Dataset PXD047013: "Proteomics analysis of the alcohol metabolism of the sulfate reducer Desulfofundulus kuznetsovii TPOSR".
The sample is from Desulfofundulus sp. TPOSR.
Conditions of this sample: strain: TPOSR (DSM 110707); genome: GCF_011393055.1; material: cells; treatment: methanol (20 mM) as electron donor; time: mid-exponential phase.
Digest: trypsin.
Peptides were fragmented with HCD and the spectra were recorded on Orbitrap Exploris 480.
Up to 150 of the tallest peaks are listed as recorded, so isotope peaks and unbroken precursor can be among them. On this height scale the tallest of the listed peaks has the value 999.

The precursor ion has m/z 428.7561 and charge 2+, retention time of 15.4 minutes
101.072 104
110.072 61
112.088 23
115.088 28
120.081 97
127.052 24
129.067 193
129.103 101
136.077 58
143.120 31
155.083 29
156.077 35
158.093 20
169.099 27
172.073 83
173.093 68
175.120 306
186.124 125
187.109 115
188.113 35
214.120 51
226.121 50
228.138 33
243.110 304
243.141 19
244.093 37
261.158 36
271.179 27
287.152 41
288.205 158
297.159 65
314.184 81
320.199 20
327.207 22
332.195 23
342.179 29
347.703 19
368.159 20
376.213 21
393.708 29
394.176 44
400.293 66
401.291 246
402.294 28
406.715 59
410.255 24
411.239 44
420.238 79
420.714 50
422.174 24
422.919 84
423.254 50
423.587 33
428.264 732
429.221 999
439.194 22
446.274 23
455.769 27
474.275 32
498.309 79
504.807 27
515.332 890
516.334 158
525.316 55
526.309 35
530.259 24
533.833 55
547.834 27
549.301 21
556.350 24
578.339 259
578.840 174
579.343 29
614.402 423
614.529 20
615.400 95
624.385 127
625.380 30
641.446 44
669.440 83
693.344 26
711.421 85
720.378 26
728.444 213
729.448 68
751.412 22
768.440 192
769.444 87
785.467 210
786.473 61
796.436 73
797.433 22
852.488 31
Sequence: AGNVNLIR 0.99
Modifications: none
Chemical formula: C36H65N13O11
Calculated mass: 855.4926 Da
Explained intensity: 48%
Bond coverage: 7 of 7
Stretches of unproven order: none
Annotation: 175.12 y_1, 288.21 y_2, 401.29 y_3, 515.33 y_4, 614.40 y_5, 728.44 y_6, 785.47 y_7, 129.07 b_2, 243.11 b_3, 342.18 b_4, 158.09 y_1-NH3, 271.18 y_2-NH3, 498.31 y_4-NH3, 711.42 y_6-NH3, 768.44 y_7-NH3, 439.19 b_5-NH3, 101.07 a_2, 314.18 a_4, 172.07 internal GN, 186.12 internal NV-CO, 214.12 internal NV, 228.14 internal NL, 327.21 internal VNL, 112.09 R-NH3 immonium, 402.29 y_3 isotope, 516.33 y_4 isotope, 615.40 y_5 isotope, 729.45 y_6 isotope, 769.44 y_7-NH3 isotope, 786.47 y_7 isotope